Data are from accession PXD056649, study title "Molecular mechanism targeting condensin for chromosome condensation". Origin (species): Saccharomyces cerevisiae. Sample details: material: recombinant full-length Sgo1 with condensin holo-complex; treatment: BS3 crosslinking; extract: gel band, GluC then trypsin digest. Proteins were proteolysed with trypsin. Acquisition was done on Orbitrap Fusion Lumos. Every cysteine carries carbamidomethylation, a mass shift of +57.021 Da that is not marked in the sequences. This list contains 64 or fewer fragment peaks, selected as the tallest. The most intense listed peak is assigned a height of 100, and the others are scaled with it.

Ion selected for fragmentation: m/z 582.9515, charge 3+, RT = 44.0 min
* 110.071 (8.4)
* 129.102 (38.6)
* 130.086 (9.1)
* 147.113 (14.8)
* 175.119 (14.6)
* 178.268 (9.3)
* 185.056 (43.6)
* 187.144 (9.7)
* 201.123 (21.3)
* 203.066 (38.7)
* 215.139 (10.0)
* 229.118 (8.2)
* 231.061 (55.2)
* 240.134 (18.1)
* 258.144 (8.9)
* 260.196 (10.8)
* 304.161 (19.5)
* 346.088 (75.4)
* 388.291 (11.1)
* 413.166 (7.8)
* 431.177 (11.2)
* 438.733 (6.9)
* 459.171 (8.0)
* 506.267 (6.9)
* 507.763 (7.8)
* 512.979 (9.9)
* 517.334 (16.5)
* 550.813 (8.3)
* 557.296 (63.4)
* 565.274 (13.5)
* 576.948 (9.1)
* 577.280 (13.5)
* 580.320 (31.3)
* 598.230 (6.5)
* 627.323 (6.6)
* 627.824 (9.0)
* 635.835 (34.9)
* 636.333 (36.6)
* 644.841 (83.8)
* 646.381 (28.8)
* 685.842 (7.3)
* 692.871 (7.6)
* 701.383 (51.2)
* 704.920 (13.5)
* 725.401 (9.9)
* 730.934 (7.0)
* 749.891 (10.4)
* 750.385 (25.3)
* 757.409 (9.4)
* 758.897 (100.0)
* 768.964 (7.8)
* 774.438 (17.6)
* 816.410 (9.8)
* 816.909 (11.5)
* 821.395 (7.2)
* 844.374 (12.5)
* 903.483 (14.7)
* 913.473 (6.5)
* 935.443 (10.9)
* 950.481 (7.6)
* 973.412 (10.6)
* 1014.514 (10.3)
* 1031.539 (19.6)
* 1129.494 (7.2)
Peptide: DDDIEKQEQEEKIK (0.99)
Monoisotopic mass: 1745.8319 Da | Mass error: +0.4 ppm | Intensity explained: 73% | Bond coverage: 13 of 13 | Neutral mass: 1745.833 Da | Order taken from the database: none
Interpreted peaks: 129.102 y1-H2O, 130.086 y1-NH3, 147.113 y1, 201.123 int(DI-CO), 203.066 a2, 229.118 int(DI), 231.061 b2, 240.134 int(EK-H2O), 258.144 int(EK), 260.196 y2, 346.088 b3, 388.291 y3, 431.177 a4, 459.171 b4, 506.267 y12+++, 507.763 y8-NH3++, 517.334 y4, 576.948 precursor-H2O+++, 577.280 precursor-NH3+++, 580.320 y9++, 635.835 y10-H2O++, 636.333 y10-NH3++, 644.841 y10++, 646.381 y5, 692.871 y11-NH3++, 701.383 y11++, 749.891 y12-H2O++, 750.385 y12-NH3++, 757.409 y6-NH3, 758.897 y12++, 774.438 y6, 816.410 y13++, 816.909 y13++ isotope, 844.374 b7, 903.483 y7, 973.412 b8, 1014.514 y8-NH3, 1031.539 y8